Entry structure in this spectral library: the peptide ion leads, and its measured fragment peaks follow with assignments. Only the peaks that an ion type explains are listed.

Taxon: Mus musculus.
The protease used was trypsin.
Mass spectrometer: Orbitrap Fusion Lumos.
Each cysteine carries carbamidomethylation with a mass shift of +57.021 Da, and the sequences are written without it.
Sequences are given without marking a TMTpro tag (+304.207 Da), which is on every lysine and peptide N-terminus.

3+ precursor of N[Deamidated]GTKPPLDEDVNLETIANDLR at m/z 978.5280
158.092 6 y1-NH3+
175.119 24 y1+
228.134 4 internal NL
271.176 8 y2-NH3+
288.203 100 y2+
301.114 6 internal AND
305.214 30 whole tag
326.171 5 internal PLD
403.230 4 y3+
414.198 4 internal IAND
420.241 69 b1+
423.224 8 internal PPLD
477.262 5 b2+
500.246 5 y4-NH3+
550.315 4 a3+
552.267 4 internal PPLDE
578.311 5 b3+
588.310 8 y5+
591.378 8 internal GTK
659.405 4 b7++
667.293 19 internal PPLDED
701.393 6 y6+
802.441 25 y7+
931.483 12 y8+
982.616 4 a4+
1010.612 25 b4+
1044.567 15 y9+
1158.609 14 y10+
1372.703 11 y12+
1432.828 13 b8+
1483.724 6 y13-H2O+
1501.748 31 y13+
1616.776 12 y14+
1676.897 26 b10+
1775.962 7 b11+
1826.906 11 y16+
1890.009 13 b12+
1906.936 6 y17-NH3+
1923.961 38 y17+
2513.341 38 b18-H2O+
Estimated confidence: firm